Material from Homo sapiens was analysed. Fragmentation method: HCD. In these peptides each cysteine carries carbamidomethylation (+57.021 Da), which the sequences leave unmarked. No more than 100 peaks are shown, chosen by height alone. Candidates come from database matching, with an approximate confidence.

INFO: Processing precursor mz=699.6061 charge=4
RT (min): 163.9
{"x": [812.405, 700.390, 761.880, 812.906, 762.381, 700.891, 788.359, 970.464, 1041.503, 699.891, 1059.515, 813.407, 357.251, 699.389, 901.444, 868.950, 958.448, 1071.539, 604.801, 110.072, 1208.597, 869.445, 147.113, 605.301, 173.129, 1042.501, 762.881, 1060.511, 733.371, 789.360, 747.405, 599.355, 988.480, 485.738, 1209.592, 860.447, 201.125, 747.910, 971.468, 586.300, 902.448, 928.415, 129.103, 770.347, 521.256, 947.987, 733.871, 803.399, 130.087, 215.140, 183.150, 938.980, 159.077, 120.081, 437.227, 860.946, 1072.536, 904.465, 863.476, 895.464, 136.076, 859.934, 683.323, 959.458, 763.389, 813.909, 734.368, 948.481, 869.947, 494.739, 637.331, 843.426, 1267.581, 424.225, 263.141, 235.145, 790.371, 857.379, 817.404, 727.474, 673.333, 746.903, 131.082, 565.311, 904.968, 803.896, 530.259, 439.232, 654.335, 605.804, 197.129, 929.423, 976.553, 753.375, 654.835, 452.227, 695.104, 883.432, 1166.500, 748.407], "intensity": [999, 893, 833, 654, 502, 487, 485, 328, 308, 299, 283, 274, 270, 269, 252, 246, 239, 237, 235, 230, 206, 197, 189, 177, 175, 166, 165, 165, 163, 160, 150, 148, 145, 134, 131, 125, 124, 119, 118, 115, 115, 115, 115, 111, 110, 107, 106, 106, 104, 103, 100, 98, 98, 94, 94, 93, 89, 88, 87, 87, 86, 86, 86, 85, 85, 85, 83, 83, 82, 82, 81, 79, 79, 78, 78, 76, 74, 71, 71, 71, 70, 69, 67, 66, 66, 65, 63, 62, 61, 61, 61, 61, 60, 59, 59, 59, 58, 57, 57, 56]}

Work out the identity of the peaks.
- y1 +K, 147.113
- y3 +PI, 357.251
- y5 +QN, 599.355
- y7 +ED, 843.426
- y8 +D, 958.448
- y9 +L, 1071.539
- y10 +H, 1208.597
- y10++, 604.801
- y11++ +V, 654.335
- y13++ +GT, 733.371
- y14++ +G, 761.880
- y15++ +T, 812.405
- y16++ +L, 868.950
- y17++ +A, 904.465
- y18++ +S, 947.987
- b2 +SL, 201.125
- b4 +TH, 439.232
- b5 +F, 586.300
- b6 +S, 673.333
- b7 +D, 788.359
- b8 +I, 901.444
- b9 +S, 988.480
- b9++, 494.739
- b10 +A, 1059.515
- b10++, 530.259
- b12++ +LT, 637.331
- b20++, 1041.503
- y1-H2O, 129.103
- y1-NH3, 130.087
- y14-NH3++, 753.375
- y15-H2O++, 803.399
- y16-H2O++, 859.934
- y17-H2O++, 895.464
- y18-H2O++, 938.980
- b7-H2O, 770.347
- b8-H2O, 883.432
- b9-H2O, 970.464
- b9-H2O++, 485.738
- b10-H2O++, 521.256
- a2, 173.129
- p-H2O++++, 695.104
- int. SA-CO, 131.082
- int. SA, 159.077
- int. LT-H2O, 197.129
- int. LT, 215.140
- H immonium, 110.072
- F immonium, 120.081
- y10++ isotope, 605.301
- y10++ 2nd isotope, 605.804
- y11++ isotope, 654.835
- y13++ isotope, 733.871
- y13++ 2nd isotope, 734.368
- y14++ isotope, 762.381
- y14++ 2nd isotope, 762.881
- y14++ 3rd isotope, 763.389
- b7 isotope, 789.360
- y15-H2O++ isotope, 803.896
- y15++ isotope, 812.906
- y15++ 2nd isotope, 813.407
- y15++ 3rd isotope, 813.909
- y16++ isotope, 869.445
- y16++ 2nd isotope, 869.947
- b8 isotope, 902.448
- y17++ isotope, 904.968
- y18++ isotope, 948.481
- y8 isotope, 959.458
- b9-H2O isotope, 971.468
- b10 isotope, 1060.511
- y9 isotope, 1072.536
- y10 isotope, 1209.592

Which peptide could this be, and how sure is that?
{"SLTHFSDISALTGGTVHLDEDQNPIK": "99%"}